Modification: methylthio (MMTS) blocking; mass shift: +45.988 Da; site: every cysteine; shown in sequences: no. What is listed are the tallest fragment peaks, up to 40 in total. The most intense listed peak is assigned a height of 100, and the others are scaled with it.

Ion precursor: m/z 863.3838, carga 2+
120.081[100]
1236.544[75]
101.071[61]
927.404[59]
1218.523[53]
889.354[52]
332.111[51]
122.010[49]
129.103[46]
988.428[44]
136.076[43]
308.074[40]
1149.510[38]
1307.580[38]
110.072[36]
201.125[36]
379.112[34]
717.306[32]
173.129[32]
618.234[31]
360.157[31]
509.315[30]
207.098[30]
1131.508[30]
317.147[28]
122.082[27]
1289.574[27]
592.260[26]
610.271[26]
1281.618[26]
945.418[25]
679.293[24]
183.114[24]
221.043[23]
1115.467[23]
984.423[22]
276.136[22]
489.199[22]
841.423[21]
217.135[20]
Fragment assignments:
207.098 y2
889.354 b8
988.428 b9
317.147 y3-H2O
129.103 a2
360.157 int. DPF
489.199 int. PFDE
717.306 int. PFDEEV
101.071 imm. Q
120.081 imm. F
Sequence: VGDPFDEEVFQGAQTS, probability 60%

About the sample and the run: organism=Saccharomyces cerevisiae. Experimental condition: material: mitochondria; method: Orbitrap Exploris 480, DDA positive mode. Digestion was done with trypsin.